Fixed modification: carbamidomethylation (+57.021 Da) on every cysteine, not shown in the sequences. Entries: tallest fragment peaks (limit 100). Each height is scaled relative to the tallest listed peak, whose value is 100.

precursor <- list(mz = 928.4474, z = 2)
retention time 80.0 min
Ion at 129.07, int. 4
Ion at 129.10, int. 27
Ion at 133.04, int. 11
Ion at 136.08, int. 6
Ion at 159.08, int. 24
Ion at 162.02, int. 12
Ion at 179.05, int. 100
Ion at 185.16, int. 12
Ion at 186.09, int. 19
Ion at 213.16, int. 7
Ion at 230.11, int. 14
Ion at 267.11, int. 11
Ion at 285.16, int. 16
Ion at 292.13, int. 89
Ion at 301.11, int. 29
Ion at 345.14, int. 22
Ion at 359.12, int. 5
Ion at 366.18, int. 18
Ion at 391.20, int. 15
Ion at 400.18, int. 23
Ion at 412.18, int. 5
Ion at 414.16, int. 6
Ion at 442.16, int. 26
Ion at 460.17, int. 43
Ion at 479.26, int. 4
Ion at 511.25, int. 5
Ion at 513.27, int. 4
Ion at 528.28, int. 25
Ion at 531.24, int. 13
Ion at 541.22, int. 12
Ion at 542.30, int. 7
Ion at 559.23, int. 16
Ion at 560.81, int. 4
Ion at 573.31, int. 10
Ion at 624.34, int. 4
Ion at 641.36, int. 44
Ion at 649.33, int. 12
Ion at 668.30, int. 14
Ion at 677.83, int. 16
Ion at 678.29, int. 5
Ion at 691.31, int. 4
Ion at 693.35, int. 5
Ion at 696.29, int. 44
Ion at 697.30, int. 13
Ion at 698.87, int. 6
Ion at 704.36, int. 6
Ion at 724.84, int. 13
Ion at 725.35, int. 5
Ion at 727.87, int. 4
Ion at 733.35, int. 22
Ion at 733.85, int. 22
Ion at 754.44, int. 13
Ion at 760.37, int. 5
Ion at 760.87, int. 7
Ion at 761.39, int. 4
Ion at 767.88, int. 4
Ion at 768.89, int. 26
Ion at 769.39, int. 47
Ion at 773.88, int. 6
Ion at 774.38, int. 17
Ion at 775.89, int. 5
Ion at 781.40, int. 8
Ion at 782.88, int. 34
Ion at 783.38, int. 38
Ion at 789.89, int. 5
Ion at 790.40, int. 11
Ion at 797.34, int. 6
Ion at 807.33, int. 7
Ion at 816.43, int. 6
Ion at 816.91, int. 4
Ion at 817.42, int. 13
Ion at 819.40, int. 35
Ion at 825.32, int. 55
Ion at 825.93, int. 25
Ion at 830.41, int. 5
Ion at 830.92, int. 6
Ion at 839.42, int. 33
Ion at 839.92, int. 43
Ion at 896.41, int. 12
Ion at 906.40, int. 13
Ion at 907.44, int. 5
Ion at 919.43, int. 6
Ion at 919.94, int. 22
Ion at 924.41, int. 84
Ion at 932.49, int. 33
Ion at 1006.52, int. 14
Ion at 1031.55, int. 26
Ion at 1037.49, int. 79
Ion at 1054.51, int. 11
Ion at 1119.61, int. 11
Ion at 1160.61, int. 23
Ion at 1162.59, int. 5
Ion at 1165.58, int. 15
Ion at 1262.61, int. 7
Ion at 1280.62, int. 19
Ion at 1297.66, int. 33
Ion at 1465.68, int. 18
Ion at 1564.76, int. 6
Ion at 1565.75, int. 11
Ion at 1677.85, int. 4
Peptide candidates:
1) TGADDVHEVLKDGQVLC | 0.99
Precursor error: +1.1 ppm
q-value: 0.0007
Neutral mass: 1854.880 Da
Residues the ladder does not order: T1-G2, G13-Q14
Fragment assignments: 179.05 -> y1+; 292.13 -> y2+; 924.41 -> b9+; 1037.49 -> b10+; 696.29 -> b7+; 460.17 -> b5+; 839.92 -> b16++ 13C; 783.38 -> b15++ 13C; 819.40 -> y7+; 782.88 -> b15++; 839.42 -> b16++; 1297.66 -> y11+; 932.49 -> y8+; 301.11 -> internal DGQ; 1031.55 -> y9+; 442.16 -> b5-H2O+; 159.08 -> b2+; 1160.61 -> y10+; 400.18 -> internal DGQV; 733.85 -> b14++ 13C; 919.94 -> prec-NH3++; 345.14 -> b4+; 733.35 -> b14++; 186.09 -> internal GQ; 1280.62 -> b12+; 366.18 -> internal VHE; 1465.68 -> b14+; 774.38 -> b15-NH3++; 285.16 -> internal GQV; 559.23 -> b6+; 1165.58 -> b11+; 391.20 -> y3+; 668.30 -> a7+; 230.11 -> b3+; 531.24 -> a6+; 724.84 -> b14-NH3++; 906.40 -> b9-H2O+; 541.22 -> b6-H2O+; 649.33 -> y11++; 896.41 -> a9+; 185.16 -> internal VL-CO; 133.04 -> immonium C(cam); 267.11 -> internal HE; 1565.75 -> b15+ 13C; 1262.61 -> b12-H2O+; 807.33 -> b8-H2O+; 213.16 -> internal VL; 773.88 -> b15-H2O++; 1564.76 -> b15+; 830.92 -> b16-NH3++; 698.87 -> y12++; 830.41 -> b16-H2O++; 359.12 -> internal GADD; 479.26 -> internal HEVL; 129.07 -> internal GA; 691.31 -> y6+; 1677.85 -> b16+

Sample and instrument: Sampled organism(s): Nematostella vectensis. Cleaved with trypsin. Which instrument and fragmentation? Q Exactive and HCD.